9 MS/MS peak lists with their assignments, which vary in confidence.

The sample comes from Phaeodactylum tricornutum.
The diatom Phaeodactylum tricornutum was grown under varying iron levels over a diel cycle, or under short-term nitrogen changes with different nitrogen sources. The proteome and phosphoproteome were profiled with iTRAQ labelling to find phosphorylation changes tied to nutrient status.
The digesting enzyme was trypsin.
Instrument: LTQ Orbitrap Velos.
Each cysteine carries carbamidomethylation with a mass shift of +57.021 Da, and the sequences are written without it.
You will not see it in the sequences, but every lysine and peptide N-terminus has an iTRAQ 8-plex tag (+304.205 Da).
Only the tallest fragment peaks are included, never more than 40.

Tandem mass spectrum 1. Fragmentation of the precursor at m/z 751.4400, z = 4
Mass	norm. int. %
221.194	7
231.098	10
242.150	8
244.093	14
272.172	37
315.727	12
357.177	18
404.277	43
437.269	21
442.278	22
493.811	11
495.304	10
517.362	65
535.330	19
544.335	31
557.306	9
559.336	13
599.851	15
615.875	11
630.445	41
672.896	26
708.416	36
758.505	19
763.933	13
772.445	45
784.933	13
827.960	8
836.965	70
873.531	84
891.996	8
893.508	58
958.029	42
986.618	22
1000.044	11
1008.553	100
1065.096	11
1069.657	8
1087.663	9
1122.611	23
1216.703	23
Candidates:
- VILQDITELEQANLQKDGIPR at M+1	high
Bonds covered: 18 of 20 | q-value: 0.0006 | From protein: Uncharacterized protein (PHATRDRAFT_33928, B7FU92) | Taxon: Phaeodactylum tricornutum
Assigned peaks:
- internal TE, 231.098
- internal LQ, 242.150
- internal QD, 244.093
- y2+, 272.172
- internal LQD, 357.177
- b1+, 404.277
- y4+, 442.278
- y6++, 495.304
- b2+, 517.362
- y5+, 557.306
- y7++, 559.336
- y8++, 615.875
- b3+, 630.445
- y9++, 672.896
- y10++, 708.416
- b4+, 758.505
- y11-NH3++, 763.933
- y11++, 772.445
- y12-H2O++, 827.960
- y12++, 836.965
- b5+, 873.531
- y13++, 893.508
- y14++, 958.029
- b6+, 986.618
- y15-NH3++, 1000.044
- y15++, 1008.553
- y16++, 1065.096
- b7-H2O+, 1069.657
- b7+, 1087.663
- y17++, 1122.611
- b8+, 1216.703

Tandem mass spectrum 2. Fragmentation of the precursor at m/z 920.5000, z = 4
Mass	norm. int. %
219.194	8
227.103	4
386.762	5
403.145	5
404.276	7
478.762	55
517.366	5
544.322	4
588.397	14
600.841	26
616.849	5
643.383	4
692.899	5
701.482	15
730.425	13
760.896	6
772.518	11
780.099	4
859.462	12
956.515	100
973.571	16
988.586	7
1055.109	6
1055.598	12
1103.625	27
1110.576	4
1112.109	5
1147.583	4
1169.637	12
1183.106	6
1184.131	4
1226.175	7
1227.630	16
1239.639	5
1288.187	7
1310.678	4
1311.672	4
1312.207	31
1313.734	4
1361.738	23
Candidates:
- VLAIATDDPLAEKYNDIGDVPESVQAGIR at M+1	high
Bonds covered: 21 of 28 | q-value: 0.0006 | From protein: inorganic diphosphatase (PTTT1_LOCUS15833, A0A8J9S6N0) | Taxon: Phaeodactylum tricornutum
Assigned peaks:
- internal PE, 227.103
- internal ATDD, 403.145
- b1+, 404.276
- y9++, 478.762
- b2+, 517.366
- y5+, 544.322
- b3+, 588.397
- y6+, 643.383
- b4+, 701.482
- y7+, 730.425
- b5+, 772.518
- y8+, 859.462
- y9+, 956.515
- b13++, 973.571
- b7+, 988.586
- b14++, 1055.109
- y10+, 1055.598
- b8+, 1103.625
- b15++, 1112.109
- y18++, 1147.583
- b16++, 1169.637
- y19++, 1183.106
- b17++, 1226.175
- y12+, 1227.630
- y20++, 1239.639
- y21++, 1288.187
- b19++, 1312.207
- b20++, 1361.738

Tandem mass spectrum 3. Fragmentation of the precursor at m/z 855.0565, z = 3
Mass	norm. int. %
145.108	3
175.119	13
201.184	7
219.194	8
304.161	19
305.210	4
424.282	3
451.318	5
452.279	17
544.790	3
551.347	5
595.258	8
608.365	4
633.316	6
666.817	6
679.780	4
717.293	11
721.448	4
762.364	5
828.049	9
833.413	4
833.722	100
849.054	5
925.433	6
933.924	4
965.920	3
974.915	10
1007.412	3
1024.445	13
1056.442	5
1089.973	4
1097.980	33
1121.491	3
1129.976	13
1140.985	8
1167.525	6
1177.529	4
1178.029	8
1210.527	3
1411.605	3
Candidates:
- FVGLM(+15.99)FDEDNQYELSEER with a sodium ion in place of a proton (+21.982 Da) (unlocalised)	fairly high
From protein: Flavodoxin-like domain-containing protein (PTTT1_LOCUS35102, A0A8J9X989) | Taxon: Phaeodactylum tricornutum
Assigned peaks:
- y1+, 175.119
- y2+, 304.161
- tag ion, 305.210
- a1+, 424.282
- b1+, 452.279
- b2+, 551.347
- b3+, 608.365
- y5+, 633.316
- y11++, 717.293
- b4+, 721.448
- y6+, 762.364
- p-CH4SO+++, 833.722
- p-H2O+++, 849.054
- y7+, 925.433
- y17-CH4SO++, 1024.445
- y17++, 1056.442
- y9+, 1167.525

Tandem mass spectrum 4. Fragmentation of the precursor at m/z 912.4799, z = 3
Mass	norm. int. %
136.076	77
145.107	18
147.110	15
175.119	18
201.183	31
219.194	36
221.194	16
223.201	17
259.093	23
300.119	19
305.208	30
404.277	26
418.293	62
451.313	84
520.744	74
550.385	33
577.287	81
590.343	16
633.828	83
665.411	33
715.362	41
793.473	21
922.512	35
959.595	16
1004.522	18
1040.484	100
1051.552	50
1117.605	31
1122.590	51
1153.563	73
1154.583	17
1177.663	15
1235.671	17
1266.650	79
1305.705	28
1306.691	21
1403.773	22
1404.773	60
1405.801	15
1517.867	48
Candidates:
- VADSTM(+15.99)DLLYALAEQ(+0.98)QDVK	fairly high
- VADSTM(+15.99)DLLYALAEQQ(+0.98)DVK	very low
Bonds covered: 13 of 18 | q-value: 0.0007
Assigned peaks under the best match:
- immonium Y, 136.076
- internal EQ(+0.98), 259.093
- b1+, 404.277
- y1+, 451.313
- y2+, 550.385
- b3+, 590.343
- y3+, 665.411
- y4+, 793.473
- y5+, 922.512
- b7+, 1040.484
- y6+, 1051.552
- y7+, 1122.590
- b8+, 1153.563
- y8+, 1235.671
- b9+, 1266.650

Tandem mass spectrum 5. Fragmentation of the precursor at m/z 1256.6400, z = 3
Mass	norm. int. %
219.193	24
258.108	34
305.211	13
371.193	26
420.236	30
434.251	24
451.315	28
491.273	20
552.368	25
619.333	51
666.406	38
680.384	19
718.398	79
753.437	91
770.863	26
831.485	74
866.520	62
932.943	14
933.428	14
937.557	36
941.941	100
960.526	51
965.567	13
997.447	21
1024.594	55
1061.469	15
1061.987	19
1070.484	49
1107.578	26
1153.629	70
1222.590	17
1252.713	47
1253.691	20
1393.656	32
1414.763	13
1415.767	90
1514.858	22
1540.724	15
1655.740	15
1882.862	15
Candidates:
- DAQVLEM(+15.99)DGNFDNIQELVYVESALSNTK at M+1	high
Bonds covered: 23 of 27 | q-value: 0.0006 | From protein: Phosphoribulokinase (Prk, B5Y5F0) | Taxon: Phaeodactylum tricornutum
Assigned peaks:
- internal QE, 258.108
- tag ion, 305.211
- internal IQE, 371.193
- b1+, 420.236
- y1+, 451.315
- b2+, 491.273
- y2+, 552.368
- b3+, 619.333
- y3+, 666.406
- b4+, 718.398
- y4+, 753.437
- b5+, 831.485
- y5+, 866.520
- y6+, 937.557
- b6+, 960.526
- y7+, 1024.594
- b7+, 1107.578
- y8+, 1153.629
- b8+, 1222.590
- y9+, 1252.713
- b10+, 1393.656
- y10+, 1415.767
- y11+, 1514.858
- b11+, 1540.724
- b12+, 1655.740
- b14+, 1882.862

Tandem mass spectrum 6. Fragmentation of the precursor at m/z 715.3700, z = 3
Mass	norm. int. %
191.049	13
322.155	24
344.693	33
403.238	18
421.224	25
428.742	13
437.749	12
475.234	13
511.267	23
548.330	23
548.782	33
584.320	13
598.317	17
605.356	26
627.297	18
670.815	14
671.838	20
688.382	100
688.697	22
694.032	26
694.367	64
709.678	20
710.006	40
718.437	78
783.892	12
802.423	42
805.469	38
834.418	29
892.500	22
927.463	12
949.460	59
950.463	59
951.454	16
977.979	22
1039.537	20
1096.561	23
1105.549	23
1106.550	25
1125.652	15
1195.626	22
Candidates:
- SGVGISSMGVM(+31.99)NPGLVM(+15.99)R	low
- SGVGISSM(+31.99)GVMNPGLVM(+15.99)R	very low
From protein: V-type proton ATPase proteolipid subunit (PTTT1_LOCUS17940, A0A8J9SU57) | Taxon: Phaeodactylum tricornutum
Assigned peaks under the best match:
- y2+, 322.155
- y6++, 344.693
- y3+, 421.224
- b3+, 548.330
- b4+, 605.356
- y6+, 688.382
- p-CH4SO+++, 694.032
- p-CH4SO+++ iso1, 694.367
- p-NH3+++, 709.678
- p-NH3+++ iso1, 710.006
- b5+, 718.437
- y7+, 802.423
- b6+, 805.469
- b7+, 892.500

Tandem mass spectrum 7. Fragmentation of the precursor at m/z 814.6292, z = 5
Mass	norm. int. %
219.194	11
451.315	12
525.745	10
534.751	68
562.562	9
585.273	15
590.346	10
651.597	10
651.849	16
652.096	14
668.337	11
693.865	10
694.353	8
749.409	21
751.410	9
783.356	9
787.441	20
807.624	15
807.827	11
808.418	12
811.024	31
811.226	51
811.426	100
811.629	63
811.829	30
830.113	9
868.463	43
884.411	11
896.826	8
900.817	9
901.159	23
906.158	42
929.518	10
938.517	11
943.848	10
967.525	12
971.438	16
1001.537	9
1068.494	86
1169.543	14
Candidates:
- TVVTDH(+15.99)NAIDLDQAKIEDLLATPSTDTFSSAR	very low
Assigned peaks:
- y10-H2O++, 525.745
- y10++, 534.751
- y11++, 585.273
- y6+, 668.337
- b10++, 693.865
- b15+++, 749.409
- y7+, 783.356
- p-H2O^5, 811.024
- p-NH3^5, 811.226
- p-NH3^5 iso1, 811.426
- p-NH3^5 iso2, 811.629
- p-NH3^5 iso3, 811.829
- b17+++, 830.113
- b18+++, 868.463
- y8+, 884.411
- b19+++, 906.158
- b20+++, 943.848
- b21+++, 967.525
- y9+, 971.438
- y10+, 1068.494
- y11+, 1169.543

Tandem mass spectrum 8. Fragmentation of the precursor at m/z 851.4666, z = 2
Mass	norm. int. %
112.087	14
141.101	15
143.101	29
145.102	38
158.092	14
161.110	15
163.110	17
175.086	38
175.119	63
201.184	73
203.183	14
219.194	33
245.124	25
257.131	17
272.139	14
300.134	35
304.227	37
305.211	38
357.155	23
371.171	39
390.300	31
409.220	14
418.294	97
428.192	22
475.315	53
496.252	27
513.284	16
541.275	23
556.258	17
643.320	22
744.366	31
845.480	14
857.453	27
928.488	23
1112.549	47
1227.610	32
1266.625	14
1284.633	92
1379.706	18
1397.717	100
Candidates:
- LGPW(+15.99)ALTFSFSR	low
- LGP(+15.99)WALTFSFSR	very low
Assigned peaks under the best match:
- immonium R-NH3, 112.087
- y1-NH3+, 158.092
- y1+, 175.119
- y2-NH3+, 245.124
- internal PW(+15.99)-CO, 272.139
- internal PW(+15.99), 300.134
- tag ion, 305.211
- internal GPW(+15.99), 357.155
- internal PW(+15.99)A, 371.171
- a1+, 390.300
- y3+, 409.220
- b1+, 418.294
- internal GPW(+15.99)A, 428.192
- b2+, 475.315
- y4+, 496.252
- y5+, 643.320
- y6+, 744.366
- b5+, 845.480
- y7+, 857.453
- y8+, 928.488
- y9-H2O+, 1112.549
- y10+, 1227.610
- y11-H2O+, 1266.625
- y11+, 1284.633

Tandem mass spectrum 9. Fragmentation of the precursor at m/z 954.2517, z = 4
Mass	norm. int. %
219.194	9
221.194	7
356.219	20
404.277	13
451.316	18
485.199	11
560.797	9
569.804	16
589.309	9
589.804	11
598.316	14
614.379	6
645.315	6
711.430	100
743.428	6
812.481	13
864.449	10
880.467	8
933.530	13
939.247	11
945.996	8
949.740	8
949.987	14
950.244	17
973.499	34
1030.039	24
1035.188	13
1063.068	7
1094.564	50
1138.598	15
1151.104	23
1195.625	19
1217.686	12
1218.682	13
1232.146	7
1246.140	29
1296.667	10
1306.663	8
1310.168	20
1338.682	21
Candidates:
- VQVVM(+15.99)NTEGRPLDADIELW(+3.99)QGPDNTPYK	low
Assigned peaks:
- y3++, 356.219
- b1+, 404.277
- y1+, 451.316
- y7-H2O++, 560.797
- y7++, 569.804
- y8-H2O++, 589.309
- y8-NH3++, 589.804
- y8++, 598.316
- y2+, 614.379
- y3+, 711.430
- y4+, 812.481
- b13++, 880.467
- p-H2O++++, 949.740
- p-NH3++++, 949.987
- p-NH3++++ iso1, 950.244
- b15++, 973.499
- b16++, 1030.039
- b17++, 1094.564
- y7+, 1138.598
- b18++, 1151.104
- y8+, 1195.625
- b19++, 1246.140
- y9-NH3+, 1306.663
- b20++, 1310.168
- b21++, 1338.682